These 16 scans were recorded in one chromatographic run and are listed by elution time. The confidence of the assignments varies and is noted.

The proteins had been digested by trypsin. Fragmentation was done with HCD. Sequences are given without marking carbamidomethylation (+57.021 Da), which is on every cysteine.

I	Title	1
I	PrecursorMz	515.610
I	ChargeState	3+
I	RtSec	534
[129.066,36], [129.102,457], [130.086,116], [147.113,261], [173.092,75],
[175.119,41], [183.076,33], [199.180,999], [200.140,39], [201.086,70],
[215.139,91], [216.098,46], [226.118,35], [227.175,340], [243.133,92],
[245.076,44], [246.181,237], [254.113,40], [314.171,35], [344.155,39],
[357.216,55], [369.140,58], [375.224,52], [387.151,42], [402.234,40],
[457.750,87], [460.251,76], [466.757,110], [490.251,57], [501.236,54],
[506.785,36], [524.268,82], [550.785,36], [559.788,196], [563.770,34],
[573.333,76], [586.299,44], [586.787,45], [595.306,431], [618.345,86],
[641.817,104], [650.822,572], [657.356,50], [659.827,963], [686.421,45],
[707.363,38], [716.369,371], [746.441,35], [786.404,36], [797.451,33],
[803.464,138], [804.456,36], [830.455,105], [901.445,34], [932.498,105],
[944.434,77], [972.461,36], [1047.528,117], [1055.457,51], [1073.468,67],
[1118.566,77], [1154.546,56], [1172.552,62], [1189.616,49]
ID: LLEAADEGKKDEVK
Assignment confidence: 0.99
Monoisotopic mass: 1543.8094 Da
Share of listed intensity explained: 83%
Cleavages seen: 13 of 13
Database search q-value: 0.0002
Labelled peaks: 129.10 -> y1-H2O; 130.09 -> y1-NH3; 147.11 -> y1; 173.09 -> internal EA-CO; 183.08 -> internal EA-H2O; 199.18 -> a2; 201.09 -> internal EA; 215.14 -> internal LE-CO; 227.18 -> b2; 243.13 -> internal LE; 245.08 -> internal DE; 246.18 -> y2; 314.17 -> internal LEA; 357.22 -> y3-H2O; 375.22 -> y3; 387.15 -> internal EAAD; 402.23 -> y7^2; 457.75 -> y8-H2O^2; 466.76 -> y8^2; 490.25 -> y4; 524.27 -> y9^2; 550.79 -> y10-H2O^2; 559.79 -> y10^2; 586.30 -> y11-H2O^2; 586.79 -> y11-NH3^2; 595.31 -> y11^2; 618.35 -> y5; 641.82 -> b12-NH3^2; 650.82 -> y12-H2O^2; 659.83 -> y12^2; 707.36 -> y13-H2O^2; 716.37 -> y13^2; 746.44 -> y6; 803.46 -> y7; 932.50 -> y8; 1047.53 -> y9; 1118.57 -> y10

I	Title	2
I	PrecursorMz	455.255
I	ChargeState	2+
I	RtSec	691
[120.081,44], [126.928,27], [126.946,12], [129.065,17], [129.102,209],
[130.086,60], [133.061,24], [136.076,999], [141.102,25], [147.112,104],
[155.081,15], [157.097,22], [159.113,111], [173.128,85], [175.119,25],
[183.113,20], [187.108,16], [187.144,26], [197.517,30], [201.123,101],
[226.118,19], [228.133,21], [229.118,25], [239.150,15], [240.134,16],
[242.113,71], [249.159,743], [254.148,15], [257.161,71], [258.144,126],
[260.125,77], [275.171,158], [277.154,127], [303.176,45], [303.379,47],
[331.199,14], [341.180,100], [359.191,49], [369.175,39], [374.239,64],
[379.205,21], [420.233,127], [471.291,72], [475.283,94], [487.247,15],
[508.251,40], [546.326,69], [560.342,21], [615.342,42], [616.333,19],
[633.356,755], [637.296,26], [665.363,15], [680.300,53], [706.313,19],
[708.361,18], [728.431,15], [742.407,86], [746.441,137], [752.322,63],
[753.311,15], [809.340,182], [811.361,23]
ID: YLSATVQK
Assignment confidence: 0.99
Monoisotopic mass: 908.4967 Da
Share of listed intensity explained: 73%
Cleavages seen: 7 of 7
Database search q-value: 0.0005
Labelled peaks: 129.10 -> y1-H2O; 130.09 -> y1-NH3; 136.08 -> immonium Y; 147.11 -> y1; 173.13 -> internal LS-CO; 183.11 -> internal LS-H2O; 201.12 -> internal LS; 228.13 -> internal VQ; 242.11 -> internal SAT-H2O; 249.16 -> a2; 257.16 -> y2-H2O; 258.14 -> y2-NH3; 260.13 -> internal SAT; 275.17 -> y2; 277.15 -> b2; 359.19 -> internal SATV; 374.24 -> y3; 475.28 -> y4; 546.33 -> y5; 615.34 -> y6-H2O; 616.33 -> y6-NH3; 633.36 -> y6; 728.43 -> y7-H2O; 746.44 -> y7

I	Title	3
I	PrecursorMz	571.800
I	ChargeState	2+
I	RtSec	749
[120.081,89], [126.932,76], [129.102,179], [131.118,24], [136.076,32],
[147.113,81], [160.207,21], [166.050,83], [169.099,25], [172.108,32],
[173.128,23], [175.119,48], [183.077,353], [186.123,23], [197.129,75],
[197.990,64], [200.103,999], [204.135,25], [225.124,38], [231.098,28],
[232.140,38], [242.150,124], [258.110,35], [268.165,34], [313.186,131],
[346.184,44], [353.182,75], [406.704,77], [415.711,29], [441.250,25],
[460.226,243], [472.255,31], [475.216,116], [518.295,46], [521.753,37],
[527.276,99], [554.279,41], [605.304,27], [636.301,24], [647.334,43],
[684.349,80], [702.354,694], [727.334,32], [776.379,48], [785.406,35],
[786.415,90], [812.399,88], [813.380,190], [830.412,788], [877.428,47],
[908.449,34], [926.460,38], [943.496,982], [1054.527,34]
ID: AQLQELNNGR
Assignment confidence: 0.99
Monoisotopic mass: 1141.5840 Da
Share of listed intensity explained: 76%
Cleavages seen: 7 of 9
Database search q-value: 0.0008
Labelled peaks: 172.11 -> a2; 175.12 -> y1; 183.08 -> b2-NH3; 200.10 -> b2; 232.14 -> y2; 242.15 -> internal QL; 258.11 -> internal QE; 313.19 -> b3; 346.18 -> y3; 406.70 -> y7-H2O^2; 415.71 -> y7^2; 441.25 -> b4; 460.23 -> y4; 472.26 -> y8^2; 527.28 -> y9-H2O^2; 684.35 -> y6-H2O; 702.35 -> y6; 812.40 -> y7-H2O; 813.38 -> y7-NH3; 830.41 -> y7; 926.46 -> y8-NH3; 943.50 -> y8; 1054.53 -> y9-NH3

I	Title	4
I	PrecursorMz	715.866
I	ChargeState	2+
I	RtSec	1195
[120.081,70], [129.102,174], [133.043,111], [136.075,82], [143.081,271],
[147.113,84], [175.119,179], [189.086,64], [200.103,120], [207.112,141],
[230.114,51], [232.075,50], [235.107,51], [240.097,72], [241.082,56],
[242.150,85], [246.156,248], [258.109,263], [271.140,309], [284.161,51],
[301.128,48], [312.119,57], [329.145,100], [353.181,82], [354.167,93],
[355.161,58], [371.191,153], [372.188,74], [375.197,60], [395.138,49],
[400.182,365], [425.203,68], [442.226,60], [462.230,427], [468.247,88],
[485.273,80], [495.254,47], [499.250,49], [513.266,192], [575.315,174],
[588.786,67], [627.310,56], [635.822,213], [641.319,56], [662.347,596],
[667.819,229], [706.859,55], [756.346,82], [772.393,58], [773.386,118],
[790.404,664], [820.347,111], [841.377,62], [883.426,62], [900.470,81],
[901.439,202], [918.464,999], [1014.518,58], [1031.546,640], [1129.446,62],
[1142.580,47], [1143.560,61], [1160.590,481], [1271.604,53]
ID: AAGAEIRSGETNVR
Assignment confidence: 0.40
Other contenders: other, 0.60
Labelled peaks: 143.08 -> b2; 175.12 -> y1; 200.10 -> b3; 240.10 -> internal GAE-H2O; 258.11 -> internal GAE; 271.14 -> b4; 329.15 -> internal AGAE; 371.19 -> internal GAEI; 372.19 -> a5; 400.18 -> b5; 485.27 -> a6; 495.25 -> b6-H2O; 513.27 -> b6; 635.82 -> y12-H2O^2; 706.86 -> prec-H2O^2; 900.47 -> y8-H2O; 901.44 -> y8-NH3; 1142.58 -> y10-H2O; 1160.59 -> y10

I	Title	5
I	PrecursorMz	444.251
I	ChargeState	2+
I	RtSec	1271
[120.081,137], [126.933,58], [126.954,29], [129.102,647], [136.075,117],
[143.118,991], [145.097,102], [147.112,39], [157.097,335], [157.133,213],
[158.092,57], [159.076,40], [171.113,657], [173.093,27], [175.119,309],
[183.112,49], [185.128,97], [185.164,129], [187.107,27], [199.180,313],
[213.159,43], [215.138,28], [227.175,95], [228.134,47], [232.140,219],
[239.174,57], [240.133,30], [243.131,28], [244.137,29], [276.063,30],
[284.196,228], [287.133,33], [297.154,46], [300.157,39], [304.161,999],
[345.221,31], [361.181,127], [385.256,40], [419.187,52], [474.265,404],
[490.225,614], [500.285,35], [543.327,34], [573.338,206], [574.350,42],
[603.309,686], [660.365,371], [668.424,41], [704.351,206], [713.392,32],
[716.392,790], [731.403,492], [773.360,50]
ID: GVASVIEGR
Assignment confidence: 0.99
Monoisotopic mass: 886.4872 Da
Share of listed intensity explained: 31%
Cleavages seen: 7 of 8
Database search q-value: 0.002
Labelled peaks: 129.10 -> a2; 157.10 -> b2; 158.09 -> y1-NH3; 175.12 -> y1; 228.13 -> b3; 232.14 -> y2; 297.15 -> b4-H2O; 300.16 -> internal IEG; 361.18 -> y3; 474.27 -> y4; 573.34 -> y5; 660.37 -> y6; 731.40 -> y7

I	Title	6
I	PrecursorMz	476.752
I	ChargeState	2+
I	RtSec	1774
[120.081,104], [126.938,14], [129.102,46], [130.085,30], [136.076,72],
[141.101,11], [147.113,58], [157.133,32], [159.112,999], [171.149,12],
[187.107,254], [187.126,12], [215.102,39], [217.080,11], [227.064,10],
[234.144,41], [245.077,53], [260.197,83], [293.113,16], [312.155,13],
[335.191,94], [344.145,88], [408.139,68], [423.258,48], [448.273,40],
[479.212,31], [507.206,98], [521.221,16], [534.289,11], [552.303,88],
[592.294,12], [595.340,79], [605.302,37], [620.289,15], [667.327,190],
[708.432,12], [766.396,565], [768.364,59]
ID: SVVDEYIK
Assignment confidence: 0.95
Monoisotopic mass: 951.4913 Da
Share of listed intensity explained: 82%
Cleavages seen: 6 of 7
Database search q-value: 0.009
Labelled peaks: 129.10 -> y1-H2O; 130.09 -> y1-NH3; 136.08 -> immonium Y; 147.11 -> y1; 159.11 -> a2; 187.11 -> b2; 215.10 -> internal VD; 217.08 -> internal DE-CO; 227.06 -> internal DE-H2O; 245.08 -> internal DE; 260.20 -> y2; 293.11 -> internal EY; 344.15 -> internal VDE; 408.14 -> internal DEY; 423.26 -> y3; 507.21 -> internal VDEY; 521.22 -> internal DEYI; 534.29 -> y4-H2O; 552.30 -> y4; 667.33 -> y5; 766.40 -> y6

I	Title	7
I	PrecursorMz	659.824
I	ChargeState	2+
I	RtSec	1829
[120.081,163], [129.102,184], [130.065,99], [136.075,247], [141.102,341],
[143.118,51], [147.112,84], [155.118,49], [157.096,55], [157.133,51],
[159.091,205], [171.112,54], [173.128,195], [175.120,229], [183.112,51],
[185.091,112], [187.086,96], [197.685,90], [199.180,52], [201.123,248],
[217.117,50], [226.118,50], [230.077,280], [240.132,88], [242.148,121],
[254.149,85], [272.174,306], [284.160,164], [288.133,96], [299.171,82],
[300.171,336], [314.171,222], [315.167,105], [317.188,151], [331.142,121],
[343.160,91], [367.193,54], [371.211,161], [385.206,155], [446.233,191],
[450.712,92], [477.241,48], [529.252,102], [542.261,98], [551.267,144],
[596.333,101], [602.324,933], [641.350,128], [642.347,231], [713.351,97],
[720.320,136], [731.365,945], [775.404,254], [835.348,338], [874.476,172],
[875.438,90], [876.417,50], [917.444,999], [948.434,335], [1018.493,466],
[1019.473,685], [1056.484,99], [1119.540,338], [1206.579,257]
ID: LWAIDNESSQR
Assignment confidence: 0.95
Monoisotopic mass: 1317.6313 Da
Share of listed intensity explained: 23%
Cleavages seen: 7 of 10
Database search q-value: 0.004
Labelled peaks: 159.09 -> immonium W; 175.12 -> y1; 272.17 -> a2; 300.17 -> b2; 343.16 -> internal IDN; 371.21 -> b3; 477.24 -> y4; 713.35 -> b6; 720.32 -> y6; 835.35 -> y7; 948.43 -> y8; 1019.47 -> y9
Another precursor seems to contribute: LSTTWEGVEAAR [z=2] - 201.12 -> b2; 446.23 -> y4; 602.32 -> y6; 731.37 -> y7; 917.44 -> y8; 1018.49 -> y9; 1119.54 -> y10; 1206.58 -> y11

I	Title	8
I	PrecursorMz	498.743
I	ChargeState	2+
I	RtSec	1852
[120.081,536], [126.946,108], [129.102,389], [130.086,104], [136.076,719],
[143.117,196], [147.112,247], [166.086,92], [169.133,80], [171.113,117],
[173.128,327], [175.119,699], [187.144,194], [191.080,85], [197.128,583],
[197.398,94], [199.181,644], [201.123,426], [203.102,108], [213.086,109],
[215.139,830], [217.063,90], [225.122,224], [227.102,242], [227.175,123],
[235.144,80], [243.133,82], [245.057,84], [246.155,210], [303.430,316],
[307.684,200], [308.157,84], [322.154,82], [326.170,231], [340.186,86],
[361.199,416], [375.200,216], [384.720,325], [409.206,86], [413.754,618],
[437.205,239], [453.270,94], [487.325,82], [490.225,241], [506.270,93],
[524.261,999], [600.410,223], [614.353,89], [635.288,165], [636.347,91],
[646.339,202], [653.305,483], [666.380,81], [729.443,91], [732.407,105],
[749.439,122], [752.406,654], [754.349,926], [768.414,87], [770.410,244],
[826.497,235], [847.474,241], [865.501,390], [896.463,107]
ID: ELTEYWR
Assignment confidence: 0.85
Other contenders: other, 0.15
Monoisotopic mass: 995.4712 Da
Share of listed intensity explained: 36%
Cleavages seen: 5 of 6
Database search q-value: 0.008
Labelled peaks: 136.08 -> immonium Y; 175.12 -> y1; 215.14 -> a2; 225.12 -> b2-H2O; 243.13 -> b2; 326.17 -> b3-H2O; 361.20 -> y2; 490.23 -> prec-NH3^2; 524.26 -> y3; 635.29 -> y4-H2O; 653.31 -> y4; 754.35 -> y5

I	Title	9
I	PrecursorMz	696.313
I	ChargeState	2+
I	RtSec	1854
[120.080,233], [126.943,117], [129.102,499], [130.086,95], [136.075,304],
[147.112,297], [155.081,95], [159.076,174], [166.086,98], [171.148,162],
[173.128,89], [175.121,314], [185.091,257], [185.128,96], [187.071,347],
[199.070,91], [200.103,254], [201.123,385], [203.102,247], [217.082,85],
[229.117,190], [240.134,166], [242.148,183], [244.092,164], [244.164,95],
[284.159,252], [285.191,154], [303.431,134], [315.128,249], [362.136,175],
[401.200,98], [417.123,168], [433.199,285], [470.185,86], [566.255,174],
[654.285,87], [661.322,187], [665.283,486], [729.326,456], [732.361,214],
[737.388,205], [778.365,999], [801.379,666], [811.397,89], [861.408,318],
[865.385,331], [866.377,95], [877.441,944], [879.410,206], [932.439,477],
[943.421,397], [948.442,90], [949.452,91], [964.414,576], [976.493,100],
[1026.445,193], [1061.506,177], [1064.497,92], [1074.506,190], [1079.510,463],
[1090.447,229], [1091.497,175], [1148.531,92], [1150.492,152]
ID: TTVM[Oxidation]DVYNSM[Oxidation]AK
Assignment confidence: 0.99
Monoisotopic mass: 1390.6109 Da
Share of listed intensity explained: 23%
Cleavages seen: 6 of 11
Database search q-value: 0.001
Labelled peaks: 129.10 -> y1-H2O; 130.09 -> y1-NH3; 136.08 -> immonium Y; 147.11 -> y1; 185.09 -> b2-H2O; 201.12 -> y2-NH3; 203.10 -> b2; 284.16 -> b3-H2O; 566.26 -> y5; 729.33 -> y6; 943.42 -> y8; 1090.45 -> y9

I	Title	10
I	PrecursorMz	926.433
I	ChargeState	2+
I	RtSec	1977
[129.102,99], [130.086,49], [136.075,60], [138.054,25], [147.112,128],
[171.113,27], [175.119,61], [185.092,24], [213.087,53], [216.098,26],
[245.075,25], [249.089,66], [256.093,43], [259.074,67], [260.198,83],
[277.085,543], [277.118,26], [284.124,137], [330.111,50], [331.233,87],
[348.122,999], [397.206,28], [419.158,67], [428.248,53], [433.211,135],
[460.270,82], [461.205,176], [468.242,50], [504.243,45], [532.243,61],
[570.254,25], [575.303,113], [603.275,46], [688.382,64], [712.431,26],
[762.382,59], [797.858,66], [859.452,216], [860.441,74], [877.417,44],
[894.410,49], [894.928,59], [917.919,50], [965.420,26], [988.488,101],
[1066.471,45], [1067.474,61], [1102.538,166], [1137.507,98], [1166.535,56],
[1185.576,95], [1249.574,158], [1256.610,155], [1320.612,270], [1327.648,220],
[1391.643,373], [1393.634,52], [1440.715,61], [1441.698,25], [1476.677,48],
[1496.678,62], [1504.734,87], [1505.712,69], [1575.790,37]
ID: M[Oxidation]EAIAAM[Oxidation]NEGNLDEALK
Assignment confidence: 0.90
Monoisotopic mass: 1850.8390 Da
Share of listed intensity explained: 77%
Cleavages seen: 14 of 16
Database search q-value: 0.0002
Labelled peaks: 129.10 -> y1-H2O; 130.09 -> y1-NH3; 147.11 -> y1; 213.09 -> b2-CH4SO; 245.08 -> internal DE; 249.09 -> a2; 259.07 -> b2-H2O; 260.20 -> y2; 277.09 -> b2; 284.12 -> b3-CH4SO; 330.11 -> b3-H2O; 331.23 -> y3; 348.12 -> b3; 397.21 -> b4-CH4SO; 433.21 -> a4; 460.27 -> y4; 461.21 -> b4; 468.24 -> b5-CH4SO; 532.24 -> b5; 575.30 -> y5; 603.28 -> b6; 688.38 -> y6; 859.45 -> y8; 917.92 -> prec-NH3^2; 988.49 -> y9; 1102.54 -> y10; 1185.58 -> y11-CH4SO; 1249.57 -> y11; 1256.61 -> y12-CH4SO; 1320.61 -> y12; 1327.65 -> y13-CH4SO; 1391.64 -> y13; 1504.73 -> y14

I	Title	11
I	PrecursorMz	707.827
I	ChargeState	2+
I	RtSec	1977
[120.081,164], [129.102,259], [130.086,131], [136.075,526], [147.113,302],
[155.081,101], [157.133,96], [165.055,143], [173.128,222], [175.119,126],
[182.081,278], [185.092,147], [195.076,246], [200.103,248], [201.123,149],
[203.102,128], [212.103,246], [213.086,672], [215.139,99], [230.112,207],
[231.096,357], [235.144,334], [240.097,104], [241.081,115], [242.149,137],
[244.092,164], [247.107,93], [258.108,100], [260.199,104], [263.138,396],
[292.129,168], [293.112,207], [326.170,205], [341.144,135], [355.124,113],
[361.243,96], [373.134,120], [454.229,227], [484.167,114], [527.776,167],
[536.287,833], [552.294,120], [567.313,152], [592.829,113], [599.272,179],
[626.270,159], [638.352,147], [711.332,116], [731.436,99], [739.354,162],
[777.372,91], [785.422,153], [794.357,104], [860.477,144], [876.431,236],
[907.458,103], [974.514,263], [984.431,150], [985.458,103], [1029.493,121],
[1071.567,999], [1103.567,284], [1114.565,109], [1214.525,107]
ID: SLTENMICAGYR
Assignment confidence: 0.90
Monoisotopic mass: 1413.6381 Da
Share of listed intensity explained: 12%
Cleavages seen: 5 of 11
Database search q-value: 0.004
Labelled peaks: 136.08 -> immonium Y; 173.13 -> a2; 175.12 -> y1; 201.12 -> b2; 626.27 -> y5; 739.35 -> y6; 984.43 -> y8; 1214.53 -> y10

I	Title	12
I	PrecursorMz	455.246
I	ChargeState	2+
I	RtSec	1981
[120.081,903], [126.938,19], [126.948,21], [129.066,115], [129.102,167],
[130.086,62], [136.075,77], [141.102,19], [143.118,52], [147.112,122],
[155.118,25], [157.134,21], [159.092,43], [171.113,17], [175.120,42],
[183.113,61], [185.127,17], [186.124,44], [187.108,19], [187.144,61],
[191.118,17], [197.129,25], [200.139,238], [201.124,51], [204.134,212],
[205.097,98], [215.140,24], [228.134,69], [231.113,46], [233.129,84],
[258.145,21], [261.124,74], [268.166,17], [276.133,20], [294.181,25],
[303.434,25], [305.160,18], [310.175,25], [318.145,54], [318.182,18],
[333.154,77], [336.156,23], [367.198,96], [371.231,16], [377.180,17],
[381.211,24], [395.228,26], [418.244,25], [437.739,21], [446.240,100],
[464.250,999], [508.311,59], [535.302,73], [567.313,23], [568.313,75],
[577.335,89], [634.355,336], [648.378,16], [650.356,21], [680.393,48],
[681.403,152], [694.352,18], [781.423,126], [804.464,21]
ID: none found

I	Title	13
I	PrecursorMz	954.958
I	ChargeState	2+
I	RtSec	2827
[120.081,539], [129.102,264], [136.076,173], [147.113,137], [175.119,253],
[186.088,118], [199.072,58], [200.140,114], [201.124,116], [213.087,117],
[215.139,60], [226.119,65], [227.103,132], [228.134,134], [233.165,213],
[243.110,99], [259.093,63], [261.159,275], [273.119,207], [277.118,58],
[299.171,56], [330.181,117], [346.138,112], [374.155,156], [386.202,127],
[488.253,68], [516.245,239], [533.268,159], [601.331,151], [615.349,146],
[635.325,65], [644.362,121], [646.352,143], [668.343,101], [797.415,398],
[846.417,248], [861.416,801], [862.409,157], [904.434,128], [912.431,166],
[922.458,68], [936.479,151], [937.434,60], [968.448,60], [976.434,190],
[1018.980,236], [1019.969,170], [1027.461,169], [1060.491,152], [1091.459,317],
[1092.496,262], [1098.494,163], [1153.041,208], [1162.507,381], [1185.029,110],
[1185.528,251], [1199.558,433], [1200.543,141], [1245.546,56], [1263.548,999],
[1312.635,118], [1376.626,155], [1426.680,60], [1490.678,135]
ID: LFSANITADDPEEM[Oxidation]IAR
Assignment confidence: 0.99
Monoisotopic mass: 1907.8935 Da
Share of listed intensity explained: 62%
Cleavages seen: 10 of 16
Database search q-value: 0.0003
Labelled peaks: 120.08 -> immonium F; 175.12 -> y1; 186.09 -> internal AN; 200.14 -> internal NI-CO; 213.09 -> internal DP; 215.14 -> internal IT; 227.10 -> internal PE; 228.13 -> internal NI; 233.17 -> a2; 259.09 -> internal EE; 261.16 -> b2; 273.12 -> internal SAN; 299.17 -> internal ANI; 330.18 -> b3-H2O; 386.20 -> internal SANI; 516.25 -> b5-NH3; 533.27 -> b5; 635.33 -> y5; 646.35 -> b6; 797.42 -> y7-CH4SO; 861.42 -> y7; 976.43 -> y8; 1027.46 -> y9-CH4SO; 1091.46 -> y9; 1162.51 -> y10; 1199.56 -> y11-CH4SO; 1245.55 -> y11-H2O; 1263.55 -> y11; 1312.64 -> y12-CH4SO; 1376.63 -> y12; 1426.68 -> y13-CH4SO; 1490.68 -> y13

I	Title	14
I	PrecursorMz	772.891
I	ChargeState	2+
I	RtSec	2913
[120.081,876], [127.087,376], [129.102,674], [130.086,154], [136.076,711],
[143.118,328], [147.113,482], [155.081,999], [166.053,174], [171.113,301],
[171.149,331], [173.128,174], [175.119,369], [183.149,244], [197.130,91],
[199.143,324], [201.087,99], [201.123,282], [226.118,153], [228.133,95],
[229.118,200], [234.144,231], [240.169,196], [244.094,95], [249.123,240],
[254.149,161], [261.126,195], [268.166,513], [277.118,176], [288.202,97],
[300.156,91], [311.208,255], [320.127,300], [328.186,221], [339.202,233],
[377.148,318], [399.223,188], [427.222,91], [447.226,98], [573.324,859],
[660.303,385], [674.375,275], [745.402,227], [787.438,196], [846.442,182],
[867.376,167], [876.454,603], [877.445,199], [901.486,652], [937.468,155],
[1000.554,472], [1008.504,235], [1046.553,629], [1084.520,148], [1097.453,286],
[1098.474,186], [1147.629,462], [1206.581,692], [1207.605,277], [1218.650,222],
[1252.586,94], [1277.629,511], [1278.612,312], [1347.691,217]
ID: GPIACGIMATPSLEK
Assignment confidence: 0.99
Monoisotopic mass: 1543.7738 Da
Share of listed intensity explained: 40%
Cleavages seen: 9 of 14
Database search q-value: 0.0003
Labelled peaks: 127.09 -> a2; 129.10 -> y1-H2O; 130.09 -> y1-NH3; 147.11 -> y1; 155.08 -> b2; 240.17 -> a3; 268.17 -> b3; 311.21 -> a4; 339.20 -> b4; 399.22 -> internal TPSL; 427.22 -> internal PSLE; 573.32 -> y5; 674.38 -> y6; 745.40 -> y7; 876.45 -> y8; 1046.55 -> y10; 1206.58 -> y11; 1277.63 -> y12

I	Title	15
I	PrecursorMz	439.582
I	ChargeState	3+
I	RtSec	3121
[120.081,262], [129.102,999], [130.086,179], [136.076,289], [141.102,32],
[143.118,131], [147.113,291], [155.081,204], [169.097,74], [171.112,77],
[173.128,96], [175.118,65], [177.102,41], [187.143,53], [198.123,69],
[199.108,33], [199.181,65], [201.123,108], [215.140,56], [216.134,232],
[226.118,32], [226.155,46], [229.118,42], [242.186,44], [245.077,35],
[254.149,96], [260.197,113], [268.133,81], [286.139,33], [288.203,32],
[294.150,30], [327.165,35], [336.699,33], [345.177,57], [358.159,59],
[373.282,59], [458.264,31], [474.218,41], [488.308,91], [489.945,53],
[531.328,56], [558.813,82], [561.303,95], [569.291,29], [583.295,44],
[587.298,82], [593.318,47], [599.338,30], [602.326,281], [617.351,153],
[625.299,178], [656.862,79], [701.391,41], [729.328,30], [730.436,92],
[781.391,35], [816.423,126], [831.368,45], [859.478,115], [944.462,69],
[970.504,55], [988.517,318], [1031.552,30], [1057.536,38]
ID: ISKEEIEDIIK
Assignment confidence: 0.99
Monoisotopic mass: 1315.7235 Da
Share of listed intensity explained: 56%
Cleavages seen: 10 of 10
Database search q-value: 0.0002
Labelled peaks: 129.10 -> y1-H2O; 130.09 -> y1-NH3; 147.11 -> y1; 173.13 -> a2; 187.14 -> y3^2; 201.12 -> b2; 242.19 -> y2-H2O; 260.20 -> y2; 294.15 -> b5^2; 327.17 -> internal SKE-H2O; 345.18 -> internal SKE; 358.16 -> internal IED; 373.28 -> y3; 458.26 -> b4; 474.22 -> internal SKEE; 488.31 -> y4; 558.81 -> y9^2; 569.29 -> b5-H2O; 587.30 -> b5; 593.32 -> y10-H2O^2; 599.34 -> y5-H2O; 602.33 -> y10^2; 617.35 -> y5; 730.44 -> y6; 859.48 -> y7; 944.46 -> b8; 970.50 -> y8-H2O; 988.52 -> y8; 1057.54 -> b9

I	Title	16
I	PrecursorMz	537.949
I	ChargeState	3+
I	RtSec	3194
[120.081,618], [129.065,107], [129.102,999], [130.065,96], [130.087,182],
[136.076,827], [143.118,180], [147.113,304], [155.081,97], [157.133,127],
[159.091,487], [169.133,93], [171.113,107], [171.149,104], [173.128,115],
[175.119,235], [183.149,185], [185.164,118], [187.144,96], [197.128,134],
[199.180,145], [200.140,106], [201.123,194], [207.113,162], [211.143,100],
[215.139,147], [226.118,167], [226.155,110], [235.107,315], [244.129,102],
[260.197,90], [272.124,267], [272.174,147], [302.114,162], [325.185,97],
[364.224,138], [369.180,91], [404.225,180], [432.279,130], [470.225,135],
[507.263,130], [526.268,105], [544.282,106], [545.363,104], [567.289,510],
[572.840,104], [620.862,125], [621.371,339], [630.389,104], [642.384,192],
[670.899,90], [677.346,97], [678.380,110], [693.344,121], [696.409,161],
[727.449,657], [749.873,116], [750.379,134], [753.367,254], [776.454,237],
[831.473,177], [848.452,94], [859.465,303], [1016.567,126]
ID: ILRPESYWYQTR
Assignment confidence: 0.99
Monoisotopic mass: 1610.8205 Da
Share of listed intensity explained: 29%
Cleavages seen: 7 of 11
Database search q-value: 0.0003
Labelled peaks: 136.08 -> immonium Y; 159.09 -> immonium W; 175.12 -> y1; 199.18 -> a2; 404.23 -> y3; 567.29 -> y4; 693.34 -> y10^2; 696.41 -> b6; 749.87 -> y11^2; 750.38 -> y11^2 M+1; 753.37 -> y5; 831.47 -> a7; 859.47 -> b7